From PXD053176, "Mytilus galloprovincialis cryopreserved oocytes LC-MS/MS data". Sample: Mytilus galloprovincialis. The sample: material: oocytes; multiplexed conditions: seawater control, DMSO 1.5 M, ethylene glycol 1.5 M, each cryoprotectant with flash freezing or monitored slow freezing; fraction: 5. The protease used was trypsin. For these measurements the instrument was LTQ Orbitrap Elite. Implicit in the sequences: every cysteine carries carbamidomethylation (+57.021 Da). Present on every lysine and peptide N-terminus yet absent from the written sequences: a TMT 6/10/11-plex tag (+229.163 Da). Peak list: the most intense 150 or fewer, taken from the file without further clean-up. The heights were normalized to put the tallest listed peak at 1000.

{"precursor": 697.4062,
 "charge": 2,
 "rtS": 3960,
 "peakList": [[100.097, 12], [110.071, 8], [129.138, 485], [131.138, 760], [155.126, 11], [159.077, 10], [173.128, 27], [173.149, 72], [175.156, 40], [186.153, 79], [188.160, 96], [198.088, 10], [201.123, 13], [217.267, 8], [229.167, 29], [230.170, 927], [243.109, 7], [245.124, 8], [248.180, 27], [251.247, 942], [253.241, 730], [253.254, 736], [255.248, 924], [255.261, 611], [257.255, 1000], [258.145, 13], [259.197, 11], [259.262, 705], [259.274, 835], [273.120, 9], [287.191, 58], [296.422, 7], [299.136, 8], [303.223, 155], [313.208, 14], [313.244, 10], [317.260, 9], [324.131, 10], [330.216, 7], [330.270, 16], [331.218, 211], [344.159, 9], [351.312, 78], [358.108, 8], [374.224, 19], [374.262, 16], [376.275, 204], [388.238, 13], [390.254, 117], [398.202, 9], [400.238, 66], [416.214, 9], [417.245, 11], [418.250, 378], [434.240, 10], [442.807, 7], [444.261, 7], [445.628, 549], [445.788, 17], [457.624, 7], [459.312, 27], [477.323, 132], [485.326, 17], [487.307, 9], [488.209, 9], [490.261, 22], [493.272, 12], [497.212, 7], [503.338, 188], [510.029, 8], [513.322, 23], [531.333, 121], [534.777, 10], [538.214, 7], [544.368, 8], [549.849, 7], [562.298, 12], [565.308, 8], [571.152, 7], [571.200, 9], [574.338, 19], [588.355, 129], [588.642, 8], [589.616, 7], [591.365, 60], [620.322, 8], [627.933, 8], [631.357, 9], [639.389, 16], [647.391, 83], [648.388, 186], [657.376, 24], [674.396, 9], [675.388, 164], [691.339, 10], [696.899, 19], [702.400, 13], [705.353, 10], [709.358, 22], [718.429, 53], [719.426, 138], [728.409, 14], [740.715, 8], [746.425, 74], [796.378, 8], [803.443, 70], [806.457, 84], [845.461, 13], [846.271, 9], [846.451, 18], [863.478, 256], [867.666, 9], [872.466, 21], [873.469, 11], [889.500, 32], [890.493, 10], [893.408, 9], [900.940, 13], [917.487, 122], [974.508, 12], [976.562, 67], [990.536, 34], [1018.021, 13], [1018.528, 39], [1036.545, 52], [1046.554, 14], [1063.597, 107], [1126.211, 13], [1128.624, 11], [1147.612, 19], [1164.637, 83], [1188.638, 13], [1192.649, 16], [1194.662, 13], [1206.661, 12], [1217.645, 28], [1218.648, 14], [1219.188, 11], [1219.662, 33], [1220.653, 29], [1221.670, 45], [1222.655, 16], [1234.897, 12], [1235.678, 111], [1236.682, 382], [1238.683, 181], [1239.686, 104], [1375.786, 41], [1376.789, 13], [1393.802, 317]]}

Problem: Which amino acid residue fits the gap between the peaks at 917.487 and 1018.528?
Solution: Difference 101.041, in line with threonine (T) (residue mass 101.048).

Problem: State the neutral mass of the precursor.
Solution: 1392.798 Da, where the mass equals 2 times (m/z − 1.00728).

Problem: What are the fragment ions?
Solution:
376.275	y1 +K
477.323	y2 +T
591.365	y3 +N
648.388	y4 +G
719.426	y5 +A
806.457	y6 +S
863.478	y7 +G
976.562	y8 +I
1063.597	y9 +S
331.218	b1 +T
418.250	b2 +S
531.333	b3 +I
588.355	b4 +G
675.388	b5 +S
746.425	b6 +A
803.443	b7 +G
917.487	b8 +N
1018.528	b9 +T
459.312	y2-H2O
574.338	y3-NH3
631.357	y4-NH3
702.400	y5-NH3
845.461	y7-H2O
846.451	y7-NH3
400.238	b2-H2O
513.322	b3-H2O
657.376	b5-H2O
728.409	b6-H2O
303.223	a1
390.254	a2
503.338	a3
647.391	a5
718.429	a6
889.500	a8
990.536	a9
1393.802	precursor
243.109	int AGN
258.145	int SIG
273.120	int GNT
344.159	int AGNT
230.170	cleaved tag
129.138	reporter
131.138	reporter

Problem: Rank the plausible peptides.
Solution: TSIGSAGNTK
P(correct): 0.99

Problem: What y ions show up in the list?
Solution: y1, y2, y3, y4, y5, y6, y7, y8 and y9.

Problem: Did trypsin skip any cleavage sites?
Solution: Missed sites: 0.

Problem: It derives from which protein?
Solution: Uncharacterized protein (MGAL_10B003552, A0A8B6D8M5), residues 20 to 29.